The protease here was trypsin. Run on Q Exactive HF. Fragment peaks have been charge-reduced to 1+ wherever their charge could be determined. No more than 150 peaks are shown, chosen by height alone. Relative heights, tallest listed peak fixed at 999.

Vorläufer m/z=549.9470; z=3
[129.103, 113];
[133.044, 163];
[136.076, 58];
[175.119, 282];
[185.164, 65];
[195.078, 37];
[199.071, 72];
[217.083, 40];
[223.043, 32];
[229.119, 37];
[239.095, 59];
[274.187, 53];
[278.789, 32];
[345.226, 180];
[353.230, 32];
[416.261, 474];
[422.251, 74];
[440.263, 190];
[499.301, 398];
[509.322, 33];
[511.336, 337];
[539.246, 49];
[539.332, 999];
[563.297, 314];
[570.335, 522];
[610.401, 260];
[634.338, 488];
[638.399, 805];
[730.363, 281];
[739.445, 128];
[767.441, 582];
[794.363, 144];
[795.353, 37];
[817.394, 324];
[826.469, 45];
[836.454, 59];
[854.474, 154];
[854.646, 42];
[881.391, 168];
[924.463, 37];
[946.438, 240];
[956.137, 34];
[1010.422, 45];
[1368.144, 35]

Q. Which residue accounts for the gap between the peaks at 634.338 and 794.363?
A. The gap amounts to 160.025; the matching residue is cysteine (C) with carbamidomethylation at residue mass 160.031.

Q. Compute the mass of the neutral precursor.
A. 1646.819 Da, i.e. (m/z − 1.00728) × 3.

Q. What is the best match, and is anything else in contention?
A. RPVSVVESC[Carbamidomethyl]AM[Oxidation]AAVR - confident, 99%

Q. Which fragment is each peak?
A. 175.12 is y1 +R, 274.19 is y2 +V, 345.23 is y3 +A, 416.26 is y4 +A, 563.30 is y5 +M[Oxidation], 634.34 is y6 +A, 794.36 is y7 +C[Carbamidomethyl], 881.39 is y8 +S, 353.23 is b3 +RPV, 440.26 is b4 +S, 539.33 is b5 +V, 638.40 is b6 +V, 767.44 is b7 +E, 854.47 is b8 +S, 499.30 is y5-CH4SO, 570.34 is y6-CH4SO, 730.36 is y7-CH4SO, 817.39 is y8-CH4SO, 946.44 is y9-CH4SO, 422.25 is b4-H2O, 836.45 is b8-H2O, 511.34 is a5, 610.40 is a6, 739.45 is a7, 199.07 is int ES-H2O, 217.08 is int ES, 229.12 is int VE, 133.04 is imm. C(cam)

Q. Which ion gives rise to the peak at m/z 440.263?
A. m/z 440.263 represents b4, namely the first 4 residues (RPVS), charge 1+.

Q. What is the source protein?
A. Pyruvate kinase (BJF96_g1219, A0A2J8CF38), residues 387 to 401.